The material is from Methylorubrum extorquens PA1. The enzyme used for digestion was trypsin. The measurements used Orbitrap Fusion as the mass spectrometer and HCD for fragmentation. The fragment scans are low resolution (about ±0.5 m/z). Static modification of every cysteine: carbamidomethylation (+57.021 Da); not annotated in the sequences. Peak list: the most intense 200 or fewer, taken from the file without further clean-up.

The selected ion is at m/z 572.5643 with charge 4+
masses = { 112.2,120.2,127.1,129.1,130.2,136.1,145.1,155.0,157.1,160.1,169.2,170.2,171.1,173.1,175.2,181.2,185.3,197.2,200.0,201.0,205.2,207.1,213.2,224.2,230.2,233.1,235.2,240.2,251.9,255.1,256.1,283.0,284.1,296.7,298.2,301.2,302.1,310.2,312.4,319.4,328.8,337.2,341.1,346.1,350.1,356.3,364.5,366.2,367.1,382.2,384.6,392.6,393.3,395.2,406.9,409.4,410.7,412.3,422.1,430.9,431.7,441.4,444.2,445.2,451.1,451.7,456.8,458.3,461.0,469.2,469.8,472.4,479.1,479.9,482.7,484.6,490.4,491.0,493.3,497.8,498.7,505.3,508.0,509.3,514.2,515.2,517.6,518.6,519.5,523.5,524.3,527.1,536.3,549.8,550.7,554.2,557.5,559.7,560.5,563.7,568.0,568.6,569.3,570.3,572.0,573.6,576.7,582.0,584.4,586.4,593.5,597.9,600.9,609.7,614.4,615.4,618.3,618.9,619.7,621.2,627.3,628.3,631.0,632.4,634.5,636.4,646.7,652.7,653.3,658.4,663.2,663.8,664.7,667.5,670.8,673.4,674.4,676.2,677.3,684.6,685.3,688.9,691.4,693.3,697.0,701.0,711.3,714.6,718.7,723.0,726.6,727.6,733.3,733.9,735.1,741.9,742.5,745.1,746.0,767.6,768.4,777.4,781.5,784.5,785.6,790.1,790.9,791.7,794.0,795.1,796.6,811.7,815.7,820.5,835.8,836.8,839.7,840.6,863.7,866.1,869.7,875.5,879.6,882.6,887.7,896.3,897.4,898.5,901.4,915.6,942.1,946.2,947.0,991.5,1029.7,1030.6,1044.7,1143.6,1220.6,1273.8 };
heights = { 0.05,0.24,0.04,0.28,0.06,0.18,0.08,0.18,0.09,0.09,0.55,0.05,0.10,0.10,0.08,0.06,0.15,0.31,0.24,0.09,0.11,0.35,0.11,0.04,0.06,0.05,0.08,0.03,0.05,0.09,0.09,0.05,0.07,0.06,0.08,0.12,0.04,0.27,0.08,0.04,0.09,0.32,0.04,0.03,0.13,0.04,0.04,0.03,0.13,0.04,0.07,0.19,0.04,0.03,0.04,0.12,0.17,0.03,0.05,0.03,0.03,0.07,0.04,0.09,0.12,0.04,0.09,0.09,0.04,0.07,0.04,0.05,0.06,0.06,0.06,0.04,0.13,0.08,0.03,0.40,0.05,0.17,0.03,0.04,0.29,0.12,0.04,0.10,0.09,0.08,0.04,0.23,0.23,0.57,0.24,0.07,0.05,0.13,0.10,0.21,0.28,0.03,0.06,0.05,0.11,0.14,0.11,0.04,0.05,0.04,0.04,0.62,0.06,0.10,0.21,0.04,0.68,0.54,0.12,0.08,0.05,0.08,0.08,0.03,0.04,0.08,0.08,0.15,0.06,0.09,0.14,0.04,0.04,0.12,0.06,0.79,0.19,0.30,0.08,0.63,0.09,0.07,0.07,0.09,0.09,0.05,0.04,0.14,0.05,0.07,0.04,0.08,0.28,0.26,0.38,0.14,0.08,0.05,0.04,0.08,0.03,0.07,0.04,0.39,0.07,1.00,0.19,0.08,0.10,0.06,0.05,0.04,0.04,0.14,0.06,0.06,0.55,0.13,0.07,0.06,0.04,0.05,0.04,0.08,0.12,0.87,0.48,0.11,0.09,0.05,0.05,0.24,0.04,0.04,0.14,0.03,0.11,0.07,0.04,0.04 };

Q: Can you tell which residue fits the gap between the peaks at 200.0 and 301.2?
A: The two peaks differ by 101.2; this matches threonine (T), residue mass 101.0.

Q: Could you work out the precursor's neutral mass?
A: Computed: 2286.228 Da. Method: (m/z − 1.00728) × 4.

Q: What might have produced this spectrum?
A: {"GAATPVLVIDDHPIVLQGCRR": "99%"}

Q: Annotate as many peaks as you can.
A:
175.2 → y1
549.8 → y9 2+
618.3 → y10 2+
733.3 → y12 2+
790.1 → y13 2+
839.7 → y14 2+
896.3 → y15 2+
597.9 → y15 3+
1044.7 → y18 2+
129.1 → b2
200.0 → b3
301.2 → b4
527.1 → y13 3+ or b11 2+
676.2 → y5 or y11 2+